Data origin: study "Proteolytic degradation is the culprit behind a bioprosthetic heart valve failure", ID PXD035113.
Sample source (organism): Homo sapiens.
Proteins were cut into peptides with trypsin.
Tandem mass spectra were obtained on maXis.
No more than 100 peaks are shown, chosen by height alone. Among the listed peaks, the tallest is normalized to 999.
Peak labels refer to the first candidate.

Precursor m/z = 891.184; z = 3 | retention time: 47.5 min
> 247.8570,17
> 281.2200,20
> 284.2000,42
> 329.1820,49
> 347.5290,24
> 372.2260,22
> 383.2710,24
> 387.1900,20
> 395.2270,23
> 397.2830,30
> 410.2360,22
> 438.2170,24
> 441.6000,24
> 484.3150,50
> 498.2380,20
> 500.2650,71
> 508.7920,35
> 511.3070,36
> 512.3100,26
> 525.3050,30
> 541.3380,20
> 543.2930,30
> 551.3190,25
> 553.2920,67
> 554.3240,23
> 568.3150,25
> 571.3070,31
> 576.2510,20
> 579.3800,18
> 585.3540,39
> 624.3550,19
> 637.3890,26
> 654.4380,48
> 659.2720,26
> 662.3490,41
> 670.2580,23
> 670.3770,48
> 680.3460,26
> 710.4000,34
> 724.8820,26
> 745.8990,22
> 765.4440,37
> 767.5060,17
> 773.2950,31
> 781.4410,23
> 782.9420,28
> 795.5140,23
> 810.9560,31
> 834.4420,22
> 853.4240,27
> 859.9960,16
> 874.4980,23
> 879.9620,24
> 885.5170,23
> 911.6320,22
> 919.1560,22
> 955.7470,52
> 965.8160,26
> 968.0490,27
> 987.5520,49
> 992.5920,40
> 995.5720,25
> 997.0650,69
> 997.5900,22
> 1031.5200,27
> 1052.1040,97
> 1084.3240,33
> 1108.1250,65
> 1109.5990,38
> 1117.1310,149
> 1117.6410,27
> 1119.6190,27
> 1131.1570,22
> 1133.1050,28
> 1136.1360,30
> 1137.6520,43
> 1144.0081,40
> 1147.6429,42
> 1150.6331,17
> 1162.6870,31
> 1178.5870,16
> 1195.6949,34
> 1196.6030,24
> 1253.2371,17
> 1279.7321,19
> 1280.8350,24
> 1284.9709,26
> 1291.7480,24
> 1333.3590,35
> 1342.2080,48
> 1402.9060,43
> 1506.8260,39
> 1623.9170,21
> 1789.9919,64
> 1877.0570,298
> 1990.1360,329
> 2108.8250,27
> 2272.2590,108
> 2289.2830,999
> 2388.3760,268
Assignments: 284.2000 b3; 329.1820 int. LSQ; 383.2710 b4; 551.3190 b6-H2O; 710.4000 y12++; 767.5060 a8; 795.5140 b8; 859.9960 y15++; 885.5170 precursor-NH3+++; 992.5920 y8; 995.5720 y18++; 1052.1040 y19++; 1108.1250 y20-NH3++; 1136.1360 y21-H2O++; 1162.6870 y10; 1291.7480 y11; 1506.8260 y13; 1789.9919 y16; 1877.0570 y17; 1990.1360 y18; 2272.2590 y21-NH3; 2289.2830 y21; 2388.3760 y22
Suggested sequence: GLLVGEILSAVLSQEGINILTH[+57.0215]LPK (low)
Observed mass: 2670.530 Da